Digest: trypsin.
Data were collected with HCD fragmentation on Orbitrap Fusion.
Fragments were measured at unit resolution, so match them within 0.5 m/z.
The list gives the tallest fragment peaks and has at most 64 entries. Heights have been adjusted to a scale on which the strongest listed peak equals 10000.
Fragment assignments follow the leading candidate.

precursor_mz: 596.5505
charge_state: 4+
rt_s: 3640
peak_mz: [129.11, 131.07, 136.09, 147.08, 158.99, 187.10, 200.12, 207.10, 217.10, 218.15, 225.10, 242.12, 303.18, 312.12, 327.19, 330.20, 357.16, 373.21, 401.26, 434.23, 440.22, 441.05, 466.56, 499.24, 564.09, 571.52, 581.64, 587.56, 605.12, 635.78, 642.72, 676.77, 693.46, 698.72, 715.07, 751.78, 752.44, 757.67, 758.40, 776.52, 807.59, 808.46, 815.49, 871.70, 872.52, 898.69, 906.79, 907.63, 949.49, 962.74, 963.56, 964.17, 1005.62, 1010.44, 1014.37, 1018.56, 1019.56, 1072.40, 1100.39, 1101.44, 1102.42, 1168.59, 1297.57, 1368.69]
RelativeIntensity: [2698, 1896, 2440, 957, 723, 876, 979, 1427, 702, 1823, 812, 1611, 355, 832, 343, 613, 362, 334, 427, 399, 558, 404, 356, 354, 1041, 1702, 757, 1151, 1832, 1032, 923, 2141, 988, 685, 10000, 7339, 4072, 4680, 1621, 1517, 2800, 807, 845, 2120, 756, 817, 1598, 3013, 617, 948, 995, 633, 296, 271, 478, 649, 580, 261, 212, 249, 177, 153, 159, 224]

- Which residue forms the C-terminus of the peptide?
  Residue: lysine (K).

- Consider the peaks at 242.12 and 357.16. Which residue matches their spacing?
  The observed gap, 115.04, agrees with the residue mass of aspartate (D), 115.03.

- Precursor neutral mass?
  Using (m/z − 1.00728) × 4, the mass is 2382.173 Da.

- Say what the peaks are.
  147.08 y1+, 218.15 y2+, 635.78 y10++, 693.46 y11++, 807.59 y13++, 871.70 y14++, 581.64 y14+++, 906.79 y15++, 605.12 y15+++, 963.56 y16++, 1014.37 y17++, 676.77 y17+++, 715.07 y18+++, 242.12 b2+, 357.16 b3+, 129.11 y1-H2O+, 200.12 y2-H2O+, 330.20 y3-NH3+, 1368.69 y11-NH3+, 225.10 b2-NH3+, 440.22 b4-H2O+, 752.44 b7-H2O+, 571.52 b5+ or y9++, 642.72 y16+++ or b6+, 751.78 y6+ or y19-H2O+++, 757.67 y19+++ or y12++, 136.09 immonium Y

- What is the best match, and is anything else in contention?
  LQDTIAKVEDEYRAFQEEAK - 0.99

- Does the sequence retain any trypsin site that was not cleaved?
  Cleavage was missed after K7 and R13, for a total of 2.

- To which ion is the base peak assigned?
  m/z 715.07 is due to y18+++, that is, the last 18 residues (DTIAKVEDEYRAFQEEAK), charge 3+.